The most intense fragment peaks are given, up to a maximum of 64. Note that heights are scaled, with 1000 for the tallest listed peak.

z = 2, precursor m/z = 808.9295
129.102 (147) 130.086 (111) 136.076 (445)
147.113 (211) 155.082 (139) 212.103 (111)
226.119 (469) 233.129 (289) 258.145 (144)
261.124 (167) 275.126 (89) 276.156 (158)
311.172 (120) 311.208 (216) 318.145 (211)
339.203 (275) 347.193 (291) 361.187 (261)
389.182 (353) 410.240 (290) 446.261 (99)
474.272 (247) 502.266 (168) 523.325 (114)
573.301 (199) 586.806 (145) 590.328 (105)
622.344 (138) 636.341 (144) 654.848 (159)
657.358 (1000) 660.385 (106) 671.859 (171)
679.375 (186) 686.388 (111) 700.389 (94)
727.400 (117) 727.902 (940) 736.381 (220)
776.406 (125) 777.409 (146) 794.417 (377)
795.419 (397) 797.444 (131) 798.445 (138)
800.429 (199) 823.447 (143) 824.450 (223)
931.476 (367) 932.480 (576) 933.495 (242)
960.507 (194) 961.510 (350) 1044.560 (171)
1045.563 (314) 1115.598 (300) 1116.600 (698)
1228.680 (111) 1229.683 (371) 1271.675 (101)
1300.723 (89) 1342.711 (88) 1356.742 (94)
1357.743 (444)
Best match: YPGAIAIHHPNVAEK (prob. 99%)
Chemical formula: C74H113N21O20; Error: -1.6 ppm; Matched intensity: 54%; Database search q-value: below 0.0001; Protein match: Protease 1 (P15636); Residues: 346-360; Species: Achromobacter lyticus; Observed mass: 1615.844 Da; Termini: one end was not made by the enzyme; Residues whose order the peaks leave open: P10-N11
Interpreted peaks: 147.113 = y1 +K, 276.156 = y2 +E, 347.193 = y3 +A, 446.261 = y4 +V, 657.358 = y6 +PN, 794.417 = y7 +H, 931.476 = y8 +H, 1044.560 = y9 +I, 1115.598 = y10 +A, 1228.680 = y11 +I, 1356.742 = y13 +GA, 727.400 = y14(2+) +P, 261.124 = b2 +YP, 318.145 = b3 +G, 389.182 = b4 +A, 502.266 = b5 +I, 573.301 = b6 +A, 686.388 = b7 +I, 823.447 = b8 +H, 960.507 = b9 +H, 129.102 = y1-18, 130.086 = y1-17, 258.145 = y2-18, 776.406 = y7-18, 233.129 = a2, 361.187 = a4, 474.272 = a5, 155.082 = internal PG, 212.103 = internal PN, 226.119 = internal PGA, 275.126 = internal HH, 311.172 = internal PNV, 339.203 = internal PGAI, 410.240 = internal PGAIA, 523.325 = internal PGAIAI, 136.076 = imm(Y)

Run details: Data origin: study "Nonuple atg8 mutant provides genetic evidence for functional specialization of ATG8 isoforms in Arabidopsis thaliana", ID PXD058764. Sample organism: Arabidopsis thaliana. The sample: strain: Col-0; material: seedlings, 7-day-old; extract: streptavidin pull-down of biotinylated proteins, on-bead trypsin digest. The peptides come from proteins digested with trypsin. The peptide ions were fragmented by HCD; the mass spectrometer was Orbitrap Exploris 480.